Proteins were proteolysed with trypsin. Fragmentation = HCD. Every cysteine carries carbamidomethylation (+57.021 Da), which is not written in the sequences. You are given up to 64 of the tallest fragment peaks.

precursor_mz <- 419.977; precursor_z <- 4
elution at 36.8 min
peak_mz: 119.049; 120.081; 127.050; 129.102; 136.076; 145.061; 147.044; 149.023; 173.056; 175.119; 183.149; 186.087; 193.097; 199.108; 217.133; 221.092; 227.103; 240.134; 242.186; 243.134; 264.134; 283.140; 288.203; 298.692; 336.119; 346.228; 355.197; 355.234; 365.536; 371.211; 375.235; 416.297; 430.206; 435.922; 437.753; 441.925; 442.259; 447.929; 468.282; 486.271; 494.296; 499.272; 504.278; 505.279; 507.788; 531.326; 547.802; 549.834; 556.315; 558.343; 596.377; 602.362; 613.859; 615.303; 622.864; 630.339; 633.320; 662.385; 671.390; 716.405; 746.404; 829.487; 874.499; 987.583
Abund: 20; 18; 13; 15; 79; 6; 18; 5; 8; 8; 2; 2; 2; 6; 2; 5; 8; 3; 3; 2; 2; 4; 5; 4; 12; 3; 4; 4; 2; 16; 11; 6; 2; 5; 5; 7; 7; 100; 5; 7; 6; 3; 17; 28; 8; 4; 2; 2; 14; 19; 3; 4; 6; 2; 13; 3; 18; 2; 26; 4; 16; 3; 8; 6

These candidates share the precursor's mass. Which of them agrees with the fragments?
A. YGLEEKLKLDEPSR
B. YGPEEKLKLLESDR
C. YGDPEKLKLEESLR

C. Matched b and y ion counts: 4 for A, 4 for B and 18 for C.

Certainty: 99%
Labelled peaks: 175.12 y(1) +R | 288.20 y(2) +L | 375.24 y(3) +S | 504.28 y(4) +E | 633.32 y(5) +E | 746.40 y(6) +L | 874.50 y(7) +K | 437.75 y(7)(2+) | 987.58 y(8) +L | 494.30 y(8)(2+) | 558.34 y(9)(2+) +K | 622.86 y(10)(2+) +E | 671.39 y(11)(2+) +P | 447.93 y(11)(3+) | 486.27 y(12)(3+) +D | 505.28 y(13)(3+) +G | 221.09 b(2) +YG | 336.12 b(3) +D | 549.83 y(9)-NH3(2+) | 613.86 y(10)-H2O(2+) | 662.39 y(11)-H2O(2+) | 193.10 a(2) | 145.06 GD-CO internal | 173.06 GD internal | 199.11 PE-CO internal | 227.10 PE internal | 242.19 KL internal | 243.13 LE internal | 355.20 PEK internal | 468.28 PEKL internal | 596.38 PEKLK internal | 136.08 imm(Y)